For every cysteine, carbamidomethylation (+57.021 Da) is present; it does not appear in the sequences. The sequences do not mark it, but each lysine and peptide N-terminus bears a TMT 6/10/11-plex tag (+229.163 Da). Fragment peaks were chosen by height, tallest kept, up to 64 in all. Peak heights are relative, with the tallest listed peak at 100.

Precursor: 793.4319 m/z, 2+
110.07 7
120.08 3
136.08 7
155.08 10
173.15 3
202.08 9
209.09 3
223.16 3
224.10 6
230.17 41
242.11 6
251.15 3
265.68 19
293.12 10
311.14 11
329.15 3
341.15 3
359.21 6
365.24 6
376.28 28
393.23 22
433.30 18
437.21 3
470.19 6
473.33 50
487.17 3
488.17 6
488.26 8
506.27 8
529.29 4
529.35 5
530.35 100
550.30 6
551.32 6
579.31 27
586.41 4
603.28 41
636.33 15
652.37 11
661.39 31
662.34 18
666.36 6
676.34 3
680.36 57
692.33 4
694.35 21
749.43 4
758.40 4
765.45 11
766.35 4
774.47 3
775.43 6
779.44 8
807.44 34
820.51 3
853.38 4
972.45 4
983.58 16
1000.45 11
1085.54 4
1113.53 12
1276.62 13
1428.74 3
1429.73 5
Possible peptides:
1) EEN[Deamidated]YSFIPK: 99%
Calculated monoisotopic mass: 1584.8441 Da
Neutral mass: 1584.849 Da
Order not fixed by the main ion series: none
Fragment matches: [(120.08, "immonium F"), (136.08, "immonium Y"), (230.17, "whole tag"), (359.21, "b1"), (376.28, "y1"), (473.33, "y2"), (488.26, "b2"), (586.41, "y3"), (603.28, "b3"), (766.35, "b4"), (820.51, "y5"), (853.38, "b5"), (972.45, "a6"), (983.58, "y6"), (1000.45, "b6"), (1085.54, "a7"), (1113.53, "b7")]

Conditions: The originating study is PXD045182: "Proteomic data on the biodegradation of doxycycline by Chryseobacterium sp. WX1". The sample originates from Chryseobacterium sp. P567. Recorded for this sample: strain: WX1; material: cells; time: 24 h; medium: doxycycline degradation medium. Proteins were subjected to digestion with trypsin. Precursors were fragmented using HCD; instrument: Orbitrap Exploris 480.